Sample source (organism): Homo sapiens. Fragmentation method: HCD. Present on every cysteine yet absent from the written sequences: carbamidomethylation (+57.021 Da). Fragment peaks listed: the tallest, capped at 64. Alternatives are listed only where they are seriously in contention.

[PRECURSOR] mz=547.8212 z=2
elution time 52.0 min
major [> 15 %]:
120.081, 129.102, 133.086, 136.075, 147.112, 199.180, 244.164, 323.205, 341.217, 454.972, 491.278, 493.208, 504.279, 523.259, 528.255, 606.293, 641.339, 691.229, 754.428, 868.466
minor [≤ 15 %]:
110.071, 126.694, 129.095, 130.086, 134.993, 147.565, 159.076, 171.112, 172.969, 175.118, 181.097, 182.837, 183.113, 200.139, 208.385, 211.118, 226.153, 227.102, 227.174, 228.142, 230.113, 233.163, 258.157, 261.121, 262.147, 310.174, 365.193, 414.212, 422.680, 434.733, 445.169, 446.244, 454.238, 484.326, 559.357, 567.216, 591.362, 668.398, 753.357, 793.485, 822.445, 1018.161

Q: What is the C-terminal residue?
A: Lysine, i.e. K.

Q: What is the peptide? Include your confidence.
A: LLNLHYPPK 0.99

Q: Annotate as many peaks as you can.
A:
  147.112 y1
  244.164 y2
  504.279 y4
  641.339 y5
  868.466 y7
  434.733 y7^2+
  491.278 y8^2+
  227.174 b2
  341.217 b3
  591.362 b5
  754.428 b6
  129.102 y1-H2O
  130.086 y1-NH3
  226.153 y2-H2O
  323.205 b3-H2O
  199.180 a2
  261.121 int(YP)
  365.193 int(NLH)
  414.212 int(LHY)
  528.255 int(NLHY)
  110.071 imm. H
  136.075 imm. Y